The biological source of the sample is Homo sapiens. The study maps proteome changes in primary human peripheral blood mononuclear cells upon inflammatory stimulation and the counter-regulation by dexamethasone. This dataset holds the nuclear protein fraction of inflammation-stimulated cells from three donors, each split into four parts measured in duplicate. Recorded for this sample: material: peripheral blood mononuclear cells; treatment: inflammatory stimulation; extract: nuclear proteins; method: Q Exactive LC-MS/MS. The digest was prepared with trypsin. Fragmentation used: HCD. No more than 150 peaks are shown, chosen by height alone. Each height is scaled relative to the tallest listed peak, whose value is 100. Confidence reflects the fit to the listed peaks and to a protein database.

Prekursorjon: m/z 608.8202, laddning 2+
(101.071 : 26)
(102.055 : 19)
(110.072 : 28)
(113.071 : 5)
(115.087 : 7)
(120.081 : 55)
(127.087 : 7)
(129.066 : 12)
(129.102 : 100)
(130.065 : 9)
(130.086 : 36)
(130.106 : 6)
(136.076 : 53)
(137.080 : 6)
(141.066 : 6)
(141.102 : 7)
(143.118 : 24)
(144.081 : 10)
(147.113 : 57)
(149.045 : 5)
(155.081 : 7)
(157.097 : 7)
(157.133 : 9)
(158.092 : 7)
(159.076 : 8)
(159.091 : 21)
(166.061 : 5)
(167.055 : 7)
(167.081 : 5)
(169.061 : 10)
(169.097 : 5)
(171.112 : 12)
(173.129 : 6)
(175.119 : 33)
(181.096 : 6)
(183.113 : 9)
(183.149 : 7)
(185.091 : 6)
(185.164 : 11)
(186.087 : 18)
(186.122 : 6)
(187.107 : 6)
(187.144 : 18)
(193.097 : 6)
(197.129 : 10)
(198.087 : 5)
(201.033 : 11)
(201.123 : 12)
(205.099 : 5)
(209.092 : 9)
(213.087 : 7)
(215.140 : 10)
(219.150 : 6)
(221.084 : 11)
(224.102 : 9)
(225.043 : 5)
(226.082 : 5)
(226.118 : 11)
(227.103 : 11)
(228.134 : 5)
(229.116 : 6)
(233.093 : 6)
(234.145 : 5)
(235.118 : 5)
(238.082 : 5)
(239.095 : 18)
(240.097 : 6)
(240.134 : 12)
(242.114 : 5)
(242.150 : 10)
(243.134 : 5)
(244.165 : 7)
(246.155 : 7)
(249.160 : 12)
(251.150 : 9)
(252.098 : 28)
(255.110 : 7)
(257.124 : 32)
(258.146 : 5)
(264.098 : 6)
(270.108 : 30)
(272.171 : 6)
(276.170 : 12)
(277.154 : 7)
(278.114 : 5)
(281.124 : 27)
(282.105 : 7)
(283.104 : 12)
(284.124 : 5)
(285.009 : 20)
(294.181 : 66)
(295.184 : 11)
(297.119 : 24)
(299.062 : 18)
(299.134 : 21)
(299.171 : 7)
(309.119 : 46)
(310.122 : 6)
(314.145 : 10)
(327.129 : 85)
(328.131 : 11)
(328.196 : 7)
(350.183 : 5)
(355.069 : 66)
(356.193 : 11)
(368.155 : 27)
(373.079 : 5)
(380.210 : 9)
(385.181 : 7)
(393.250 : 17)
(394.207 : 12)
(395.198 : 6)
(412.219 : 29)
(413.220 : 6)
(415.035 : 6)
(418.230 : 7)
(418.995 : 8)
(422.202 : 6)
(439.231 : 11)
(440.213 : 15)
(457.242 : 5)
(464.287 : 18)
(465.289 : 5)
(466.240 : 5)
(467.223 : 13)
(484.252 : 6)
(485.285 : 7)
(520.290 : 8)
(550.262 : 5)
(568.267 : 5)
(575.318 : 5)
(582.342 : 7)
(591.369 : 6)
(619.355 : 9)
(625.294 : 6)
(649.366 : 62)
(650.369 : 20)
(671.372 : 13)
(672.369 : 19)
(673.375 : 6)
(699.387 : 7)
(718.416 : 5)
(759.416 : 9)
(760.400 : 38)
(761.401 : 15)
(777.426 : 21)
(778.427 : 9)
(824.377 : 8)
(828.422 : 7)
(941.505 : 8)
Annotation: [(101.071, "imm(Q)"), (120.081, "imm(F)"), (129.102, "y_1-H2O"), (130.086, "y_1-NH3"), (130.106, "y_1-H2O+i"), (141.066, "a_2"), (147.113, "y_1"), (169.061, "b_2"), (242.114, "a_3"), (252.098, "b_3-H2O"), (257.124, "int. GQA"), (270.108, "b_3"), (276.170, "y_2-H2O"), (277.154, "y_2-NH3"), (294.181, "y_2"), (295.184, "y_2+i"), (299.134, "a_4"), (299.171, "int. GLQ"), (309.119, "b_4-H2O"), (310.122, "b_4-H2O+i"), (314.145, "int. QGQ"), (327.129, "b_4"), (328.131, "b_4+i"), (356.193, "int. GLQG"), (385.181, "int. QGQA"), (393.250, "y_3"), (412.219, "a_5"), (413.220, "a_5+i"), (422.202, "b_5-H2O"), (440.213, "b_5"), (464.287, "y_4"), (465.289, "y_4+i"), (550.262, "b_6-H2O"), (568.267, "b_6"), (575.318, "y_5-NH3"), (625.294, "b_7"), (649.366, "y_6"), (650.369, "y_6+i"), (760.400, "y_7-NH3"), (761.401, "y_7-NH3+i"), (777.426, "y_7"), (778.427, "y_7+i")]
Best hit: (pyro)-QGTGLQGQAVFK (confidence 99%)
Neutral mass: 1215.626 Da